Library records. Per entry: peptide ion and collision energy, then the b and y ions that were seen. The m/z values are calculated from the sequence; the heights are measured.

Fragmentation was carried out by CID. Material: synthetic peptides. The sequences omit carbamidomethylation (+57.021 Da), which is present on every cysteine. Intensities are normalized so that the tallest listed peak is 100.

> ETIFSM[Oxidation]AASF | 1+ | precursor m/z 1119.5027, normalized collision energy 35
542.2279;19 y5
578.2820;8 b5
629.2599;21 y6
725.3174;17 b6
776.3284;38 y7
796.3546;29 b7
867.3917;88 b8
889.4124;17 y8
954.4237;100 b9
990.4601;4 y9

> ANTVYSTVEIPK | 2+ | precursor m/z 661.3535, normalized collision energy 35
244.1656;24 y2
287.1350;7 b3
357.2496;14 y3
386.2034;17 b4
387.2238;2 y7²⁺
468.7555;3 y8²⁺
486.2922;13 y4
518.2897;3 y9²⁺
549.2667;11 b5
568.8135;18 y10²⁺
585.3607;14 y5
625.8350;8 y11²⁺
636.2988;10 b6
686.4083;10 y6
737.3464;7 b7
773.4404;36 y7
836.4149;9 b8
936.5037;100 y8
965.4575;12 b9
1035.5721;13 y9
1078.5415;41 b10
1136.6198;13 y10
1175.5942;10 b11

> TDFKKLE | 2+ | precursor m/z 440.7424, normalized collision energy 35
148.0604;5 y1
217.0819;14 b2
261.1445;4 y2
332.7050;100 y5²⁺
364.1503;2 b3
367.2158;6 b6²⁺
389.2395;8 y3
390.2185;16 y6²⁺
517.3344;14 y4
620.3402;4 b5
664.4028;30 y5
733.4243;8 b6
779.4298;1 y6

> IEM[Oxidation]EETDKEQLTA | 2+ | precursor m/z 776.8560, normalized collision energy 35
304.1867;3 y3
345.1951;2 y6²⁺
390.1693;3 b3
432.2453;2 y4
519.2119;4 b4
561.2878;6 y5
582.2750;1 y10²⁺
625.2663;36 b10²⁺
648.2545;14 b5
655.7927;7 y11²⁺
681.8083;82 b11²⁺
689.3828;8 y6
720.3140;3 y12²⁺
732.3322;100 b12²⁺
749.3022;9 b6
804.4098;6 y7
864.3292;9 b7
905.4575;8 y8
992.4241;7 b8
1034.5000;4 y9
1121.4667;13 b9
1163.5426;4 y10
1249.5253;18 b10
1310.5780;1 y11
1362.6094;22 b11

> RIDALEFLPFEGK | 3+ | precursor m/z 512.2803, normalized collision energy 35
285.1739;2 b5²⁺
289.1526;14 y5²⁺
345.6947;5 y6²⁺
349.6952;6 b6²⁺
419.2289;13 y7²⁺
423.2294;29 b7²⁺
456.2565;5 b4
480.2453;99 y4
483.7502;4 y8²⁺
569.3406;9 b5
577.2980;100 y5
666.3533;4 b11²⁺
690.3821;9 y6
698.3832;17 b6
837.4505;10 y7
845.4516;28 b7
958.5356;7 b8

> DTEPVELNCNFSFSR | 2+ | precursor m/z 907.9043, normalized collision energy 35
409.2194;3 y3
496.2514;6 y4
542.2457;3 b5
643.3198;2 y5
671.2883;6 b6
735.3457;100 y12²⁺
757.3628;6 y6
784.3723;10 b7
799.8670;9 y13²⁺
850.3909;2 y14²⁺
917.3934;7 y7
1031.4364;18 y8
1058.4459;2 b9
1144.5204;13 y9
1172.4888;1 b10
1273.5630;11 y10
1319.5573;5 b11
1372.6315;1 y11
1406.5892;3 b12
1469.6842;4 y12
1553.6577;2 b13
1640.6897;4 b14

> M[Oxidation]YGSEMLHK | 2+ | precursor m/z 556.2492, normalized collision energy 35
284.1717;14 y2
311.1060;20 b2
368.1275;9 b3
397.2558;8 y3
401.1998;4 y7²⁺
455.1595;4 b4
483.1964;6 b8²⁺
528.2963;12 y4
584.2021;2 b5
657.3389;11 y5
715.2426;2 b6
744.3709;22 y6
801.3923;100 y7
828.3267;6 b7
964.4557;10 y8
965.3856;25 b8

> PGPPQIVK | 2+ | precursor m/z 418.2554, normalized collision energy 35
147.1128;7 y1
155.0815;11 b2
244.1656;1 y4²⁺
246.1812;4 y2
252.1343;1 b3
341.2183;100 y6²⁺
349.1870;1 b4
359.2653;4 y3
369.7291;4 y7²⁺
477.2456;5 b5
487.3239;2 y4
584.3766;13 y5
590.3297;9 b6
681.4294;36 y6
689.3981;14 b7
738.4509;24 y7

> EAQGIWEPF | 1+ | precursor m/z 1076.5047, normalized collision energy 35
499.2511;8 b5
578.2609;5 y4
685.3304;13 b6
748.3665;2 y6
814.3730;100 b7
876.4250;6 y7
911.4258;3 b8
947.4622;1 y8

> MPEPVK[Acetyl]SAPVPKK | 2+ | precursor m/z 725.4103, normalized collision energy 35
229.1005;3 b2
275.2078;2 y2
320.2130;1 y6²⁺
358.1431;37 b3
372.2605;53 y3
406.2046;3 b7²⁺
441.7231;2 b8²⁺
448.7818;5 y8²⁺
455.1959;1 b4
471.3289;2 y4
490.2495;1 b9²⁺
498.3160;6 y9²⁺
539.7837;1 b10²⁺
546.8424;66 y10²⁺
554.2643;8 b5
568.3817;22 y5
588.3101;4 b11²⁺
611.3637;15 y11²⁺
639.4188;13 y6
652.3575;2 b12²⁺
659.8901;50 y12²⁺
811.4019;3 b7
882.4390;18 b8
896.5564;22 y8
979.4918;2 b9
995.6248;4 y9
1078.5602;81 b10
1092.6776;100 y10
1175.6129;2 b11
1221.7201;16 y11
1303.7079;12 b12
1318.7729;6 y12

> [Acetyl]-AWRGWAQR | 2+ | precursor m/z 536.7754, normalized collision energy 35
175.1190;24 y1
280.6506;1 y4²⁺
300.1343;4 b2
303.1775;5 y2
309.1613;19 y5²⁺
374.2146;20 y3
385.6903;2 b6²⁺
387.2119;5 y6²⁺
449.7196;2 b7²⁺
456.2354;27 b3
480.2516;9 y7²⁺
513.2568;9 b4
560.2939;17 y4
617.3154;100 y5
699.3362;31 b5
770.3733;44 b6
898.4318;62 b7

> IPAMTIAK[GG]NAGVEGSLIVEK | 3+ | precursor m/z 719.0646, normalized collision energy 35
211.1441;3 b2
244.6576;3 y4²⁺
276.1554;5 y2
282.1812;5 b3
301.1996;3 y5²⁺
373.2263;3 y7²⁺
375.2238;15 y3
413.2217;8 b4
437.7477;3 y8²⁺
487.2819;6 y9²⁺
488.3079;12 y4
514.2694;21 b5
515.7926;9 y10²⁺
527.7893;9 b9²⁺
551.3112;5 y11²⁺
563.3079;18 b10²⁺
591.8186;11 b11²⁺
601.3920;11 y5
608.3326;8 y12²⁺
627.3535;41 b6
641.3528;24 b12²⁺
688.4240;21 y6
698.3906;41 b7
705.8741;16 b13²⁺
729.4016;14 y13²⁺
734.3848;5 b14²⁺
745.4454;63 y7
764.9201;21 y14²⁺
777.9009;5 b15²⁺
821.4622;21 y15²⁺
834.4429;8 b16²⁺
871.9860;20 y16²⁺
874.4880;100 y8
890.9849;10 b17²⁺
937.5062;12 y17²⁺
940.5284;26 b8
973.0248;28 y18²⁺
973.5565;60 y9
1005.0404;8 b19²⁺
1021.5511;31 y19²⁺
1030.5779;70 y10
1054.5714;5 b9
1101.6150;11 y11
1125.6085;3 b10
1182.6300;3 b11
1215.6580;8 y12
1281.6984;1 b12

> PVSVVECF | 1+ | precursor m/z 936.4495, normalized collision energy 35
284.1605;8 b3
326.1169;28 y2
383.2289;37 b4
455.1595;13 y3
482.2973;68 b5
554.2279;26 y4
611.3399;87 b6
653.2963;16 y5
740.3284;29 y6
771.3705;100 b7
839.3968;2 y7